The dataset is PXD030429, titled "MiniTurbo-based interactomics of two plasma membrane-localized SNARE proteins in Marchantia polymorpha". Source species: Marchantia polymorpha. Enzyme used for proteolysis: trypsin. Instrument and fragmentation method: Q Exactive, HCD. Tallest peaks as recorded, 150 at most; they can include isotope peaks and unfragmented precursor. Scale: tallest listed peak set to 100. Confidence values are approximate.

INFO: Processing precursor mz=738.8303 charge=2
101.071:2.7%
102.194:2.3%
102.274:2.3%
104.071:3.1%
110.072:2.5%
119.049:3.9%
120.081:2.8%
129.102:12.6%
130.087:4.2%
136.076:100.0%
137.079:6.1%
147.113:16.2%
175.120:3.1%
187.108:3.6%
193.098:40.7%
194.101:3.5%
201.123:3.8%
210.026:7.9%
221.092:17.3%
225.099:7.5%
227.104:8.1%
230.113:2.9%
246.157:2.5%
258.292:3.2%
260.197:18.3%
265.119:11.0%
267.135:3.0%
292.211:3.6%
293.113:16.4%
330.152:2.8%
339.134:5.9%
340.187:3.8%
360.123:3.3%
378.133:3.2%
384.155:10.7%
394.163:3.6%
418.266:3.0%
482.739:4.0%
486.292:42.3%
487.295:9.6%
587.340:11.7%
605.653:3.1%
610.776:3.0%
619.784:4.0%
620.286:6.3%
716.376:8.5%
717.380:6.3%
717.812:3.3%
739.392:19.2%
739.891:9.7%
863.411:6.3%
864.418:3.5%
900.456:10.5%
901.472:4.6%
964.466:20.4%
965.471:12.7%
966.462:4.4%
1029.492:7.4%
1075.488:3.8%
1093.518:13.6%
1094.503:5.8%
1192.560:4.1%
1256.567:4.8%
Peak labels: 147.113 is y1 +K, 260.197 is y2 +L, 486.292 is y4 +PE, 587.340 is y5 +T, 716.376 is y6 +E, 863.411 is y7 +M[+15.9949], 964.466 is y8 +T, 482.739 is y8++, 1093.518 is y9 +E, 1256.567 is y10 +Y, 221.092 is b2 +GY, 384.155 is b3 +Y, 129.102 is y1-H2O, 130.087 is y1-NH3, 1075.488 is y9-H2O, 619.784 is y10-H2O++, 193.098 is a2, 227.104 is int(PE), 265.119 is int(YE-CO), 293.113 is int(YE), 340.187 is int(PEL), 360.123 is int(ETM[+15.9949]-H2O), 378.133 is int(ETM[+15.9949]), 394.163 is int(YET), 136.076 is imm(Y), 137.079 is imm(Y) iso1, 194.101 is a2 iso1, 487.295 is y4 iso1, 717.380 is y6 iso1, 864.418 is y7 iso1, 965.471 is y8 iso1
Best match: GYYETM[+15.9949]ETPELK [almost certain, 99%]
PTMs: oxidation on M6; Elemental formula: C65H97N13O24S; Mass error: -2.0 ppm; Share of listed intensity explained: 74%; Bond coverage: 9 of 11; Order taken from the database: G1-Y2, P9-E10